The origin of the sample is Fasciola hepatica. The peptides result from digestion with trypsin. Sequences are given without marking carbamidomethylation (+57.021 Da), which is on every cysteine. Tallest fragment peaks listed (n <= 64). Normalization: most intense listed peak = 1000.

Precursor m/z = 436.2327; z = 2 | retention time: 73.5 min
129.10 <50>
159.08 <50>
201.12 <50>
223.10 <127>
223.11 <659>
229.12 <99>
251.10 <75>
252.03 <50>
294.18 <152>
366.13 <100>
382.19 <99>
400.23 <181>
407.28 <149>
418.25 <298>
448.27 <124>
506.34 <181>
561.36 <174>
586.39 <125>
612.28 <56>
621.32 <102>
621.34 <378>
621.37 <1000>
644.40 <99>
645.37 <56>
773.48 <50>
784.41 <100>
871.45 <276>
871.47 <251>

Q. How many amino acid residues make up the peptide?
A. A total of 7 residues.

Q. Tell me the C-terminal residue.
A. K = lysine.

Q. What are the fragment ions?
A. 294.18 is y2; 506.34 is y4; 621.37 is y5; 784.41 is y6; 251.10 is b2; 366.13 is b3; 129.10 is y1-H2O; 223.11 is a2; 871.45 is p

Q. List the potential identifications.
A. SYDVLFK
How sure: 0.95
Not ruled out: nothing close

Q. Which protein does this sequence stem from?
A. Ras-related protein Rab-13 (D915_003335, A0A2H1CKY1), residues 5 to 11.

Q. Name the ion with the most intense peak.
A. The peak at m/z 621.37 belongs to y5, i.e. the last 5 residues (DVLFK), charge 1+.

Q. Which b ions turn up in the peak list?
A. b2 and b3.

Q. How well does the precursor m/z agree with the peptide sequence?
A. A theoretical m/z of 436.2316 puts the error at +2.4 ppm.